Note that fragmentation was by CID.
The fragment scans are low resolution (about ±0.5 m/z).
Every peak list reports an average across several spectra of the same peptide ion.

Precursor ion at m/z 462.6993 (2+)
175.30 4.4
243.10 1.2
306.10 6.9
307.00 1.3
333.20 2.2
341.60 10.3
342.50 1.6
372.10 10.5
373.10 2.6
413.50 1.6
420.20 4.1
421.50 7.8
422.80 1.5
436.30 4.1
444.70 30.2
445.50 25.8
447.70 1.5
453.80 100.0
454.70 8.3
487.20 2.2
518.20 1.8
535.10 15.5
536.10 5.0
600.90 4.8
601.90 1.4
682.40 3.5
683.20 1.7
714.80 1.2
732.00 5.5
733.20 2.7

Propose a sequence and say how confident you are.
  ELM(+15.99)DNMR, probability 0.99

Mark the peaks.
175.30: y1
306.10: y2
341.60: y5++
372.10: b3-H2O
373.10: b3-H2O isotope
420.20: y3
453.80: prec-H2O++
487.20: b4-H2O
535.10: y4
536.10: y4 isotope
682.40: y5

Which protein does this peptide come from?
Trigger factor (tig, P0A850), residues 393 to 399.

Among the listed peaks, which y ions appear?
y1, y2, y3, y4 and y5.

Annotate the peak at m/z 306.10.
At m/z 306.10 the ion is y2, which denotes the last 2 residues (MR), charge 1+.